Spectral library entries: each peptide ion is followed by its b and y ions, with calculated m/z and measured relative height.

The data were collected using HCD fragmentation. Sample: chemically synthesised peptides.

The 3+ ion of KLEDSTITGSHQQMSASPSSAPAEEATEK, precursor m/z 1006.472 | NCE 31
147.113(0.08)(y1) 242.186(0.11)(b2) 276.155(0.09)(y2) 371.229(0.11)(b3) 377.203(0.16)(y3)
437.711(0.03)(y8 2+) 448.240(0.22)(y4) 486.256(0.21)(b4) 573.288(0.05)(b5) 577.283(0.19)(y5)
585.293(0.12)(b11 2+) 608.788(0.14)(y12 2+) 649.323(0.34)(b12 2+) 674.336(0.07)(b6) 706.325(0.11)(y6)
713.352(0.53)(b13 2+) 777.362(0.04)(y7) 778.872(0.27)(b14 2+) 787.420(0.11)(b7) 822.388(0.19)(b15 2+)
857.907(0.21)(b16 2+) 874.415(0.87)(y8) 888.467(0.10)(b8) 901.423(0.46)(b17 2+) 945.452(0.22)(y9)
993.465(0.13)(b19 2+) 1032.484(0.23)(y10) 1036.981(0.05)(b20 2+) 1065.474(0.05)(y21 2+) 1072.500(0.18)(b21 2+)
1115.998(0.09)(y22 2+) 1119.516(0.15)(y11) 1156.545(0.03)(b23 2+) 1169.580(0.17)(b11) 1172.540(0.04)(y23 2+)
1216.569(1.00)(y12) 1223.064(0.03)(y24 2+) 1266.580(0.08)(y25 2+) 1285.587(0.04)(b25 2+) 1297.638(0.09)(b12)
1303.601(0.37)(y13) 1324.093(0.06)(y26 2+) 1371.630(0.04)(b27 2+) 1374.638(0.13)(y14) 1388.614(0.08)(y27 2+)
1445.156(0.06)(y28 2+) 1461.670(0.26)(y15) 1592.711(0.13)(y16) 1714.807(0.02)(b16) 1720.769(0.04)(y17)
1801.839(0.05)(b17)

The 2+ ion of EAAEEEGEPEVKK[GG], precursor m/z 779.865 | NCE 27
201.087(0.21)(b2) 261.156(0.13)(y1) 272.124(0.09)(b3) 389.251(0.28)(y2) 401.167(0.11)(b4)
488.319(0.13)(y3) 530.209(0.10)(b5) 579.786(0.01)(y9 2+) 617.362(0.03)(y4) 644.307(0.03)(y10 2+)
659.252(0.07)(b6) 679.825(0.08)(y11 2+) 714.414(1.00)(y5) 716.273(0.06)(b7) 843.457(0.08)(y6)
845.316(0.15)(b8) 900.479(0.48)(y7) 1029.521(0.33)(y8) 1071.411(0.02)(b10) 1158.564(0.26)(y9)
1170.480(0.03)(b11) 1287.606(0.10)(y10) 1298.575(0.02)(b12) 1358.643(0.04)(y11)

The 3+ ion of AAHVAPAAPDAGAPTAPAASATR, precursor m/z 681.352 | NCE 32
175.119(0.04)(y1) 280.140(0.11)(b3) 337.185(0.13)(y7 2+) 345.190(0.04)(b8 2+) 372.704(0.03)(y8 2+)
379.209(0.14)(b4) 434.236(0.02)(y4) 450.246(0.29)(b5) 451.230(0.12)(b10 2+) 471.754(0.25)(y10 2+)
486.749(0.06)(b11 2+) 505.273(0.03)(y5) 507.272(0.02)(y11 2+) 515.259(0.13)(b12 2+) 547.299(0.03)(b6)
550.778(0.02)(b13 2+) 576.310(0.05)(y6) 618.336(0.10)(b7) 673.363(0.61)(y7) 689.373(0.61)(b8)
744.400(0.17)(y8) 845.448(0.15)(y9) 901.453(0.08)(b10) 942.500(1.00)(y10) 972.490(0.02)(b11)
1013.537(0.02)(y11) 1029.511(0.08)(b12) 1070.559(0.08)(y12) 1100.548(0.19)(b13)

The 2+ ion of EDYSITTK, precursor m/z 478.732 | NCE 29
147.113(0.29)(y1) 245.077(0.16)(b2) 248.160(0.41)(y2) 349.208(1.00)(y3) 356.697(0.08)(y6 2+)
462.292(0.40)(y4) 549.324(1.00)(y5) 712.388(0.38)(y6) 827.415(0.09)(y7)